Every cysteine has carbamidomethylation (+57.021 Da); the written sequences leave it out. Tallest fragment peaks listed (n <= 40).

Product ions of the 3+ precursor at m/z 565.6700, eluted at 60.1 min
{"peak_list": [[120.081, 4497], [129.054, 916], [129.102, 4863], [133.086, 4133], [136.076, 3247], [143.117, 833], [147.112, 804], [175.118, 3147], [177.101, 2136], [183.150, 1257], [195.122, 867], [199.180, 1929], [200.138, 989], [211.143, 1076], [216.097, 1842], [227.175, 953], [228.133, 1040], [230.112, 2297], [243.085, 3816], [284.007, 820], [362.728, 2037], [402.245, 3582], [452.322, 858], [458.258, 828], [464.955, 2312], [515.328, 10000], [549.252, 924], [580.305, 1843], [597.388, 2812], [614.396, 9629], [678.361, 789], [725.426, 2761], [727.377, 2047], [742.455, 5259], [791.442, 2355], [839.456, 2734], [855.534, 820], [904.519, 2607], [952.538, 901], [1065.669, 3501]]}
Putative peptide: GDTNIKPILQVINIR with an M+1 precursor
Match probability: 0.90
Mods: none; Theoretical neutral mass: 1692.9887 Da; Explained intensity: 55%; Bonds covered: 8 of 14; From protein: Replication protein A 70 kDa DNA-binding subunit (RPA1, P27694); Position in protein: 17-31; Species: Homo sapiens; Observed mass: 1693.988 Da (M+1 peak); Order not shown by the fragments: G1-I5, P7-I8, N13-I14
Fragment matches:
y1 +R 175.118
y3 +NI 402.245
y4 +I 515.328
y5 +V 614.396
y6 +Q 742.455
y7 +L 855.534
y9 +PI 1065.669
y10(2+) +K 597.388
b8 839.456
b9 +L 952.538
y6-NH3 725.426
internal PI-CO 183.150
internal IL-CO 199.180
internal NI-CO 200.138
internal PI 211.143
internal TN 216.097
internal IL 227.175
internal NI 228.133
internal IKPI 452.322

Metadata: Sample organism: Homo sapiens. The enzyme used for digestion was trypsin. Fragmentation method: HCD.